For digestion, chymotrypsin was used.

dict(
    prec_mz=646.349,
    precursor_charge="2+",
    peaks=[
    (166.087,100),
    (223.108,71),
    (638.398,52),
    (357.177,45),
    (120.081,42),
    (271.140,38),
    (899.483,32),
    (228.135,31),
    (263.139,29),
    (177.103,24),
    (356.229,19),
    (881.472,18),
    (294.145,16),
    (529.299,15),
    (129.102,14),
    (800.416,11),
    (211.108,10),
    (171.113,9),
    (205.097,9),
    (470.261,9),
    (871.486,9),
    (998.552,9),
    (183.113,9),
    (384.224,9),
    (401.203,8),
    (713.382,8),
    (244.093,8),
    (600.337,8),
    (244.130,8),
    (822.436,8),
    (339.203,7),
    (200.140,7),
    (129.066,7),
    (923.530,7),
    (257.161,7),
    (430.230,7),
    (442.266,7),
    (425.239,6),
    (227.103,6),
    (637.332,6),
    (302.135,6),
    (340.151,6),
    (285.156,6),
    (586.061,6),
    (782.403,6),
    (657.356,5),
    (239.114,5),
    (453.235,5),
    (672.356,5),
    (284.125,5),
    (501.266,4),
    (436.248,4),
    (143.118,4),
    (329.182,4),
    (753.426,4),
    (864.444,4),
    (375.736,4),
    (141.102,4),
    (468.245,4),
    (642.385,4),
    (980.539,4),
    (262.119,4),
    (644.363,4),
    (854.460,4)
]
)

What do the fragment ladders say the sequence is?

The neutral mass of the precursor (m/z 646.349, 2+) is 1290.683 Da.

Beginning at water plus a proton (19.018), read the y ions from the C-terminus:
y1 166.087: +147.069 = F
y2 223.108: +57.021 = G
y3 294.145: +71.037 = A
y(n) 822.436: +528.291 = residues not identified by this step
Last y ion to MH+: 469.25 = residues not identified by this step

b-ion series, N-terminus onward, starting at 1.007 (a proton):
b2 228.135: +227.128 = maybe A + R, or L/I + N, or Q + V; order not shown
b3 357.177: +129.042 = E
b4 470.261: +113.084 = L/I
b6 713.382: +243.121 = maybe D + K, or R + S; order not shown
b7 800.416: +87.034 = S
b8 899.483: +99.067 = V
b9 998.552: +99.069 = V
From the final b ion to the full peptide (MH+, water subtracted): 275.13 = maybe F + Q, or K + M(+15.99); order not shown

Combined: (227.128 Da)EL(243.121 Da)SVVAGF. These steps give only the mass of each gap. Leu and Ile weigh the same, so both are written L.

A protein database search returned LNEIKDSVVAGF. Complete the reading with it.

227.128 Da is LN, whose residues add up to 227.127.
243.121 Da is KD, whose residues add up to 243.122.
Peptide mass: 1290.682 Da (calculated).

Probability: 99%
Matched peaks: y1 = 166.09, y2 = 223.11, y3 = 294.15, y8 = 822.44, b2 = 228.14, b3 = 357.18, b4 = 470.26, b6 = 713.38, b7 = 800.42, b8 = 899.48, b9 = 998.55, y2-18 = 205.10, b2-17 = 211.11, b3-17 = 340.15, b4-17 = 453.24, b7-18 = 782.40, b8-18 = 881.47, b9-18 = 980.54, a2 = 200.14, a3 = 329.18, a4 = 442.27, a8 = 871.49, int AG = 129.07, int VA-28 = 143.12, int VA = 171.11, int NE = 244.09, int KD = 244.13, int DSV-18 = 284.13, int DSV = 302.14, int DSVV = 401.20, int KDSV = 430.23, imm F = 120.08